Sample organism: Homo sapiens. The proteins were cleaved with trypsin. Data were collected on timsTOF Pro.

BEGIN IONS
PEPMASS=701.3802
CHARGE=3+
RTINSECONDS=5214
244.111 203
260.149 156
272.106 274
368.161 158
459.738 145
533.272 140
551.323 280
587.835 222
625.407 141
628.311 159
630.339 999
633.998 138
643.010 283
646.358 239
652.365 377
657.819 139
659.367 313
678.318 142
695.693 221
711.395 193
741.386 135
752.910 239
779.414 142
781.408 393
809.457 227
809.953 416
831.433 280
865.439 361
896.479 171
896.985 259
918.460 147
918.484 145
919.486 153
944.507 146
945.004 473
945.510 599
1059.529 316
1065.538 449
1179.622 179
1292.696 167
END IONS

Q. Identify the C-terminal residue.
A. Lysine, K.

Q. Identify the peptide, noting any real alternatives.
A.
1. VNPC(+71.04)IGGVILFHETLYQK [confident, 99%]

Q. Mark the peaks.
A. 459.738: y7^2+, 533.272: y8^2+, 551.323: y4, 630.339: y16^3+, 646.358: y10^2+, 652.365: y5, 695.693: precursor-17^3+, 752.910: y13^2+, 781.408: y6, 809.457: y14^2+, 809.953: y14^2+ isotope, 896.479: y15^2+, 896.985: y15^2+ isotope, 918.460: y7, 945.004: y16^2+, 945.510: y16^2+ isotope, 1065.538: y8